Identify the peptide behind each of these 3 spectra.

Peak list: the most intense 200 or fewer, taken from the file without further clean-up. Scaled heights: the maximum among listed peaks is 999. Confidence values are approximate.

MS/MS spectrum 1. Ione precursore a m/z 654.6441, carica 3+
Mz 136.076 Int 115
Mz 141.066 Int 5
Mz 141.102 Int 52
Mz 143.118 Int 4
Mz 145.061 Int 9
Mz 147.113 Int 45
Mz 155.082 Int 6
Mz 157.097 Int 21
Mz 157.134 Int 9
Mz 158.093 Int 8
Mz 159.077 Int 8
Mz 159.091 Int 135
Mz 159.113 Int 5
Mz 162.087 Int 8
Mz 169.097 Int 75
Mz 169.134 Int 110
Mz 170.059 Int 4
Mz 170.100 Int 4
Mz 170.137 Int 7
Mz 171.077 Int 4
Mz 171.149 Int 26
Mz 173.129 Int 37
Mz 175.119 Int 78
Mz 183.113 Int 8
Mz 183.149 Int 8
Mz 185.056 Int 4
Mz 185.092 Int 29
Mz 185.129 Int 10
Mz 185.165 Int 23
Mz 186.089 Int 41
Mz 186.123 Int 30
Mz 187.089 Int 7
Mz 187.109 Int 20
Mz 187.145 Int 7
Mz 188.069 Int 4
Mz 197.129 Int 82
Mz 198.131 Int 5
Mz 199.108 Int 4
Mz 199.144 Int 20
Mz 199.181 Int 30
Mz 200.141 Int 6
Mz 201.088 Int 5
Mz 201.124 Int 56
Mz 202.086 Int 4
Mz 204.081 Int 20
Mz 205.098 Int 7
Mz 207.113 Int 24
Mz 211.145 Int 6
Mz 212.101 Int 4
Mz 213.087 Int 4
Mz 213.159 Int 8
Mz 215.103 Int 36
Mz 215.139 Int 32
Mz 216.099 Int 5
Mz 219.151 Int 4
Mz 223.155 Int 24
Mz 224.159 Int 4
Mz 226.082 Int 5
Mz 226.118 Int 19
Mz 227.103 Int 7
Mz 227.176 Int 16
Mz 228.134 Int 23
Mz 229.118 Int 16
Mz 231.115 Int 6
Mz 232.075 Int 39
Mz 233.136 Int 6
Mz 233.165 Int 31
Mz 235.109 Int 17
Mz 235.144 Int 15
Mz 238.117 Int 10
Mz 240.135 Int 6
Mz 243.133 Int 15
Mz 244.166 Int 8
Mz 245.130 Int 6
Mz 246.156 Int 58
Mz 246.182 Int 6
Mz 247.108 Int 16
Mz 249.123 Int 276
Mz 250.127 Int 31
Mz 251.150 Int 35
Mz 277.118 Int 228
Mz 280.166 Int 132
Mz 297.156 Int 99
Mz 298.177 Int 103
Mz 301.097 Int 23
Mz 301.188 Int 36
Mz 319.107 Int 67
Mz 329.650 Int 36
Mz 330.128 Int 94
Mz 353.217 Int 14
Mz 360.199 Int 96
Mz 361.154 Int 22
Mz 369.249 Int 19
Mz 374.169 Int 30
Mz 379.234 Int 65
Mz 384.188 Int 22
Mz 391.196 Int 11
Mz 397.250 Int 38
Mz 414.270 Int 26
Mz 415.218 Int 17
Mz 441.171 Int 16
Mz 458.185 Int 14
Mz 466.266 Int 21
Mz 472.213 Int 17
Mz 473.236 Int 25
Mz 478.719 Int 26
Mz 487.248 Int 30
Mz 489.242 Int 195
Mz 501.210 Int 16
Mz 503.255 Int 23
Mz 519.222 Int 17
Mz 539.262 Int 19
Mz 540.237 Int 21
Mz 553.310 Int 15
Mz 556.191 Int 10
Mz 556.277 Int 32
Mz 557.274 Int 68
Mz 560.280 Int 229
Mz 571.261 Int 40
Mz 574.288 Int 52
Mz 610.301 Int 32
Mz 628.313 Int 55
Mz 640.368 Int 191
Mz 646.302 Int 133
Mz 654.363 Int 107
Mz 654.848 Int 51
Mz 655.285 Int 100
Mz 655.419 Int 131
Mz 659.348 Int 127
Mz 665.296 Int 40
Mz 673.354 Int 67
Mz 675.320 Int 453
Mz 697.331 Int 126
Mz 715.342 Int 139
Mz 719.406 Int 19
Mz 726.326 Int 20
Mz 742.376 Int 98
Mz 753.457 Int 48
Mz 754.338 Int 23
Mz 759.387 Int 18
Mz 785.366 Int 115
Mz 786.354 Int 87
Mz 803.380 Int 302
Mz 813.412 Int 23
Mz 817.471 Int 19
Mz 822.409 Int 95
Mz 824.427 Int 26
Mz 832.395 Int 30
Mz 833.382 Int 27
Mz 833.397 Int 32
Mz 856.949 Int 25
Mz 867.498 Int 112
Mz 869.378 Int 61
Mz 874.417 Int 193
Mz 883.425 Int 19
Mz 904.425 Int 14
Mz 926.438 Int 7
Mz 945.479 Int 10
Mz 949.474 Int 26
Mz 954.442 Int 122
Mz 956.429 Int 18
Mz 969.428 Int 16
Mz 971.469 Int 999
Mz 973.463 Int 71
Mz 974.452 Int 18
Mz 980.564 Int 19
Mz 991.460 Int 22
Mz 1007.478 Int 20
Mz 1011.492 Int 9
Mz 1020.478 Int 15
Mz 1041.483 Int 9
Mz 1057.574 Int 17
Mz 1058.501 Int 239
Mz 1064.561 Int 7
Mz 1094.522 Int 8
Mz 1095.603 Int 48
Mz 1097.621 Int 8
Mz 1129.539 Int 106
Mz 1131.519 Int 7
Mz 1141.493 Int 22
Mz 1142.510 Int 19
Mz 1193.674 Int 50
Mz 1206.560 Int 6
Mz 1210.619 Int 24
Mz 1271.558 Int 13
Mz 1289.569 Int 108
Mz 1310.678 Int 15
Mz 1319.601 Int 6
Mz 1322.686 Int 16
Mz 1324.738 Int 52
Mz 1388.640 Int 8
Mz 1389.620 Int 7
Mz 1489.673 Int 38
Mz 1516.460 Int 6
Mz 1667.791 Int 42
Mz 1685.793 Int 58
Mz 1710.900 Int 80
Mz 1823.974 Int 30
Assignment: FEPVTVC(cam)ASPAQWENAR (99%)
Mods: carbamidomethylation on C7
Precursor mass error: +0.2 ppm
Neutral mass: 1960.910 Da
Stretches of unproven order: F1-E2
Annotated peaks:
ion	m/z
y8	971.469
y5	675.320
y6	803.380
a2	249.123
y9	1058.501
b2	277.118
y4	489.242
y7	874.417
imm. W	159.091
int(PVT-H2O)	280.166
y8-NH3	954.442
y6-H2O	785.366
int(PV-CO)	169.134
y11	1289.569
y10	1129.539
int(PVT)	298.177
int(PAQ)	297.156
y3	360.199
y6-NH3	786.354
int(PV)	197.129
y1	175.119
int(PA)	169.097
int(PVTVC(cam))	557.274
b6	673.354
int(C(cam)AS)	319.107
y2	246.156
y15	1685.793
int(VT)	201.124
int(PVTVC(cam)A)	628.313
int(PA-CO)	141.102
b5	574.288
y15-H2O	1667.791
int(NA)	186.089
int(C(cam)A)	232.075
y13	1489.673
int(VT-CO)	173.129
y5-NH3²⁺	329.650
b5-H2O	556.277
a2 M+1	250.127
b3	374.169
int(SP)	185.092
b7	833.382
b4	473.236
int(C(cam)AS-H2O)	301.097
int(SPAQ)	384.188
int(TVC(cam))	361.154
b9	991.460
int(SP-CO)	157.097
int(PAQWEN)	726.326
int(C(cam)A-CO)	204.081
y4-NH3	472.213
int(WENA)	501.210
b8	904.425
y11-H2O	1271.558
y9-NH3	1041.483
int(VT-H2O)	183.113
int(AS)	159.077
y1-NH3	158.093
y12	1388.640
int(PV-CO) M+1	170.137
int(EP)	227.103
int(AS-H2O)	141.066
int(PV) M+1	198.131
int(PA) M+1	170.100
int(EP-CO)	199.108

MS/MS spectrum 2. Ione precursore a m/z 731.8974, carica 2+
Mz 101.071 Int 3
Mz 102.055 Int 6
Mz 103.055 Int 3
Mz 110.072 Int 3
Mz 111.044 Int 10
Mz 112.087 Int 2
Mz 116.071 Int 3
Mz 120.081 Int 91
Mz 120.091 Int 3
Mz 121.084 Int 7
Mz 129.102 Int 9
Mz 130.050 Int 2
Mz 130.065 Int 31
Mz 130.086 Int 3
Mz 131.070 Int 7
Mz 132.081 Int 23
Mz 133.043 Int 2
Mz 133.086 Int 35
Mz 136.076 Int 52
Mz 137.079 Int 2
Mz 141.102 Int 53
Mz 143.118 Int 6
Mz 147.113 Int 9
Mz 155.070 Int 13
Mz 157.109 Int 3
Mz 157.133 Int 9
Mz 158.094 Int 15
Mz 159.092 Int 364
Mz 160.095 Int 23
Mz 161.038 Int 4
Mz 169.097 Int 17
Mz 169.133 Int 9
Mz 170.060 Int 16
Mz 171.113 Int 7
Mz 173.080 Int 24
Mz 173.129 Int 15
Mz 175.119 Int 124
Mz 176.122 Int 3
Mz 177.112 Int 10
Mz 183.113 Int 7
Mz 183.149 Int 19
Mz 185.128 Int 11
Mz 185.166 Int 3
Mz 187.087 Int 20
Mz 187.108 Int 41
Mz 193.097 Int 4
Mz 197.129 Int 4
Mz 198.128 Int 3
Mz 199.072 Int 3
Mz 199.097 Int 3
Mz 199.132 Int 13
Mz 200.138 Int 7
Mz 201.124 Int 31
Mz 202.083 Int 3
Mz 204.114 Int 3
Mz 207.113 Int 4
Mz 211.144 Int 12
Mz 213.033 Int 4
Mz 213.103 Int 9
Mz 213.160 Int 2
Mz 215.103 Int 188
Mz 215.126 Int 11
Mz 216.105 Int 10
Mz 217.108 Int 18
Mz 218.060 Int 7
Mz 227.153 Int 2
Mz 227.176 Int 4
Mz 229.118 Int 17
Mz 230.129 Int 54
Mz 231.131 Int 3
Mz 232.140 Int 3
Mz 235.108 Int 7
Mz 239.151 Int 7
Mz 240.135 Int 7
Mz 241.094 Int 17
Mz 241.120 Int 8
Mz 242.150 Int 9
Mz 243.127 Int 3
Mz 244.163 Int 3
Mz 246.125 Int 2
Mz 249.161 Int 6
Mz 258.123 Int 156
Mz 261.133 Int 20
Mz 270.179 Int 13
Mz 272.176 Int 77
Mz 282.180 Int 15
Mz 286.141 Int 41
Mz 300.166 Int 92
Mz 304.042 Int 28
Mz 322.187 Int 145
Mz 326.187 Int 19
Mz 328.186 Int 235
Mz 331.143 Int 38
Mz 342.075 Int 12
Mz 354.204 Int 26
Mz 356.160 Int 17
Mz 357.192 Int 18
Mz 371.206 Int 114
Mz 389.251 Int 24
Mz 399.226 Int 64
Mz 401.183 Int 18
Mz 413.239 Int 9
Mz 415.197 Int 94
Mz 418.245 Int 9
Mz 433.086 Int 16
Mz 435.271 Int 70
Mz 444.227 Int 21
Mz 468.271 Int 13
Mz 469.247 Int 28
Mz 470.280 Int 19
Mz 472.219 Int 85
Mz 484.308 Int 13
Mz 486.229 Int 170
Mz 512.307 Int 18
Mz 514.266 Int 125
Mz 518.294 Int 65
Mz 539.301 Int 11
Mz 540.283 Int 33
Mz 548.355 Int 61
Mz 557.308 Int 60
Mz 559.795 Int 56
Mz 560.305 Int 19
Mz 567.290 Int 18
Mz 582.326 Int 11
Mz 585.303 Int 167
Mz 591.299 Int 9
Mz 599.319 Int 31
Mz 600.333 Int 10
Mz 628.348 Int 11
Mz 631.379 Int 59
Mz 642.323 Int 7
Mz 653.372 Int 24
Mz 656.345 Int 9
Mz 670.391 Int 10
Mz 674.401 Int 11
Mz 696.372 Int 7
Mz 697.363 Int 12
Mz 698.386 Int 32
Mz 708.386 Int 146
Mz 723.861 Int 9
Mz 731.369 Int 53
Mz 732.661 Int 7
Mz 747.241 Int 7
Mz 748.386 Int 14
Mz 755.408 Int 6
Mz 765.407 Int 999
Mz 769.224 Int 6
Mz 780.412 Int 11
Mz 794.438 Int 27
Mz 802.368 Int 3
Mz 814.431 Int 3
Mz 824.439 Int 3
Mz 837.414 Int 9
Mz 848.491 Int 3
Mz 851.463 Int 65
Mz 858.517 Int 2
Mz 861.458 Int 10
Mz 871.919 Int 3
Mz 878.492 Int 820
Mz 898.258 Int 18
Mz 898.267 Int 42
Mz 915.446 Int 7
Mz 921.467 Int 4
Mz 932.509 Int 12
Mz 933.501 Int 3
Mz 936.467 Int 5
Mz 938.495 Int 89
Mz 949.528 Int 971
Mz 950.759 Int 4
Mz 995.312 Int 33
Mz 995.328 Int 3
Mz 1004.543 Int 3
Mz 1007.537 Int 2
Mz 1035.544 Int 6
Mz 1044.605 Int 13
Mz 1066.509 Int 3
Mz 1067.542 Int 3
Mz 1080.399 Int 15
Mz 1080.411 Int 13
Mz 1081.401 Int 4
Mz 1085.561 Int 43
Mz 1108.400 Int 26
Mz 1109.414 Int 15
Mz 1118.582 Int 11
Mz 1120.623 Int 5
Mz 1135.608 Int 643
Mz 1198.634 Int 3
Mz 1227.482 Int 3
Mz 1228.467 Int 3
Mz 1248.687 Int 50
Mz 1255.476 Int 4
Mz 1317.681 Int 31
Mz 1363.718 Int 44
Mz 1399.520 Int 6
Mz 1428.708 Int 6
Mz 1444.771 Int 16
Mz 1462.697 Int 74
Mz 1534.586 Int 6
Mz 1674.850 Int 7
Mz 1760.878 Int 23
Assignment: VDIWALGC(cam)LLFR (99%)
Mods: carbamidomethylation on C8
Precursor mass error: +0.0 ppm
Neutral mass: 1461.780 Da
Stretches of unproven order: none
Annotated peaks:
ion	m/z
y6	765.407
y8	949.528
y7	878.492
y9	1135.608
imm. W	159.092
b3	328.186
b2	215.103
b5	585.303
int(WA)	258.123
y5	708.386
y2	322.187
b4	514.266
y1	175.119
int(IWA)	371.206
int(DIW)	415.197
imm. F	120.081
y3	435.271
y4	548.355
a5	557.308
y9-NH3²⁺	559.795
int(WA-CO)	230.129
y10	1248.687
y11	1363.718
a2	187.108
int(LGC(cam))	331.143
b6	698.386
int(DI-CO)	201.124
imm. W M+1	160.095
int(LGC(cam)L)	444.227
b5-H2O	567.290
int(DI)	229.118
y1-NH3	158.094
y6-NH3	748.386
y8-NH3	932.509
y9-NH3	1118.582
int(AL)	185.128
y7-NH3	861.458
a6	670.391
b2 M+1	216.105
y3-NH3	418.245
int(ALG)	242.150
int(AL-CO)	157.133
int(GC(cam))	218.060
b8	915.446
imm. F M+1	121.084
int(LG)	171.113
b7	755.408
int(LG-CO)	143.118
int(LL)	227.176
y1 M+1	176.122
int(WA-CO) M+1	231.131
y1-H2O	157.109
imm. R-NH3	112.087
imm. C(cam)	133.043

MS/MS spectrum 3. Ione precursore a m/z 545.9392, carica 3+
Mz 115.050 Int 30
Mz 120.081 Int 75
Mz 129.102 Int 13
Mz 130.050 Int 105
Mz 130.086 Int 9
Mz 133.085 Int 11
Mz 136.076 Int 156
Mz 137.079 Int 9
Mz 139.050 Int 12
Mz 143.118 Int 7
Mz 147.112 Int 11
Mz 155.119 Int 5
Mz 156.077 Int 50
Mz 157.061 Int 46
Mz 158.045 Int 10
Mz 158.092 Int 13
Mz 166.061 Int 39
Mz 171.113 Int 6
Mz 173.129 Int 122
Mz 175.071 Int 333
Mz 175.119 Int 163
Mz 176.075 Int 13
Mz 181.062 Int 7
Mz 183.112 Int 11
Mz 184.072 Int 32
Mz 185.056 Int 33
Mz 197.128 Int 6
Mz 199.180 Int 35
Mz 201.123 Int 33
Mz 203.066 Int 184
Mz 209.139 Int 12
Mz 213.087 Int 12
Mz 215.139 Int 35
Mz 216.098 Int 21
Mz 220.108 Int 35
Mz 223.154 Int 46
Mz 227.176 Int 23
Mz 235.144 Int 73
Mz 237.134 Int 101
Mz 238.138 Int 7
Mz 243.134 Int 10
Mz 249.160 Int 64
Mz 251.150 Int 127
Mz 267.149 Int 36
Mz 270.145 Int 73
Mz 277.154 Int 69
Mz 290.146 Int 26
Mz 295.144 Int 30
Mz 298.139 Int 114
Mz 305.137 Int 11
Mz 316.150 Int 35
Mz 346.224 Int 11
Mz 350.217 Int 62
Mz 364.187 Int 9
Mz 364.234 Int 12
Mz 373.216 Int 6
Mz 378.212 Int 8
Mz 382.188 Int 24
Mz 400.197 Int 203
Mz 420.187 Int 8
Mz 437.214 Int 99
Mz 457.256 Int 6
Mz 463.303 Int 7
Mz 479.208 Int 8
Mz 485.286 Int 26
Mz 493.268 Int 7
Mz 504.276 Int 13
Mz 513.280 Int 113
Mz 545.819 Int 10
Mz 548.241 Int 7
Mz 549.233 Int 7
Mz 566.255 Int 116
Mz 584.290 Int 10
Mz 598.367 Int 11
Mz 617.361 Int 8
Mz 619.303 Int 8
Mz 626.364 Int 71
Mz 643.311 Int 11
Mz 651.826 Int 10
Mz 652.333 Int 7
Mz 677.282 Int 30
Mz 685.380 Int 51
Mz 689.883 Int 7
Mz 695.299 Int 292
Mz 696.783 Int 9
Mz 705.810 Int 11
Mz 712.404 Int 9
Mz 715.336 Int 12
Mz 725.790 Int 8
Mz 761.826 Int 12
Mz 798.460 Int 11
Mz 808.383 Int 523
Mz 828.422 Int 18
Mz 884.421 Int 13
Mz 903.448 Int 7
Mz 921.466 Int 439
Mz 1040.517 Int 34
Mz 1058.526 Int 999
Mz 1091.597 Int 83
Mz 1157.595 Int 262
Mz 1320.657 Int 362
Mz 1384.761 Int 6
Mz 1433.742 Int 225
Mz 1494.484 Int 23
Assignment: DSLYVHLLEEFDR (99%)
Mods: none
Precursor mass error: +1.1 ppm
Neutral mass: 1634.796 Da
Stretches of unproven order: D1-S2
Annotated peaks:
ion	m/z
y8	1058.526
y6	808.383
y7	921.466
y10	1320.657
a2	175.071
y5	695.299
y9	1157.595
y11	1433.742
int(YVH)	400.197
b2	203.066
y1	175.119
imm. Y	136.076
int(HL)	251.150
int(SL-CO)	173.129
y4	566.255
b3-H2O	298.139
int(LYVH)	513.280
int(VH)	237.134
y3	437.214
imm. F	120.081
int(LY)	277.154
int(LY-CO)	249.160
int(VHL)	350.217
int(HL-CO)	223.154
b3	316.150
int(LL-CO)	199.180
int(LE-CO)	215.139
y8-H2O	1040.517
b2-H2O	185.056
int(SL)	201.123
y5-H2O	677.282
y2	290.146
int(LL)	227.176
b7	828.422
a2 M+1	176.075
y1-NH3	158.092
int(VH-CO)	209.139
b6	715.336
int(HLL)	364.234
int(SL-H2O)	183.112
int(LE)	243.134
y10-H2O²⁺	651.826
imm. Y M+1	137.079
int(SLY)	364.187
y3-NH3	420.187
y4-H2O	548.241
int(VH) M+1	238.138
y4-NH3	549.233
y10-H2O²⁺ M+1	652.333
int(VHLL)	463.303
y7-H2O	903.448

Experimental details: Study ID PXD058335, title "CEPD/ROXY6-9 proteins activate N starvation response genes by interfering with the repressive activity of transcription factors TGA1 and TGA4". The sample originates from Arabidopsis thaliana. The protease here was trypsin. The experiment used Q Exactive HF as its mass spectrometer. The peak lists were processed by MaxQuant, which moves fragments of known charge to their 1+ m/z.